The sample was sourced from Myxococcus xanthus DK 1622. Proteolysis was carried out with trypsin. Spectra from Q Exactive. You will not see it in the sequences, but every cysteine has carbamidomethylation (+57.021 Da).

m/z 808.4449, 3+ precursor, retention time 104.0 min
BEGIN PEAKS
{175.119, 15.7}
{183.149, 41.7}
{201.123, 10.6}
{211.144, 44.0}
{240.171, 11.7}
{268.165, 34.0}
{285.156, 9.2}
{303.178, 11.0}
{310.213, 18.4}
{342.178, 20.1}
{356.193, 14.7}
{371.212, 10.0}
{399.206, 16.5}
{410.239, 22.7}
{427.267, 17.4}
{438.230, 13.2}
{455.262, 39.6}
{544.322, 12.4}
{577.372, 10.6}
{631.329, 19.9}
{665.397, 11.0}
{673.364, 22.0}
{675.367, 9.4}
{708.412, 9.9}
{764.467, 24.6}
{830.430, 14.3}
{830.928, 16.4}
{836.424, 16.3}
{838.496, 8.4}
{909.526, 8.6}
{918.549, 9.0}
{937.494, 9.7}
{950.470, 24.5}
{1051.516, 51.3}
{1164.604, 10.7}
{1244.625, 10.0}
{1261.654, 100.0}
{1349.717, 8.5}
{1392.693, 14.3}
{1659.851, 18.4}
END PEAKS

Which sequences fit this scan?
AGINVPIVPGIMPITNYEQIQR (firm, 99%)

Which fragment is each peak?
ion	m/z
y1	175.119
y2	303.178
y4	544.322
y5	673.364
y6	836.424
y7	950.470
y8	1051.516
y9	1164.604
y10	1261.654
y10^2	631.329
y11	1392.693
y14	1659.851
y14^2	830.430
b4	356.193
b5	455.262
b7	665.397
b8	764.467
b10	918.549
y10-17	1244.625
a5	427.267
int. PI-28	183.149
int. PI	211.144
int. PGI	268.165
int. GIN	285.156
int. VPI	310.213
int. PGIM	399.206
int. PIVPGI	577.372
y14^2 13C	830.928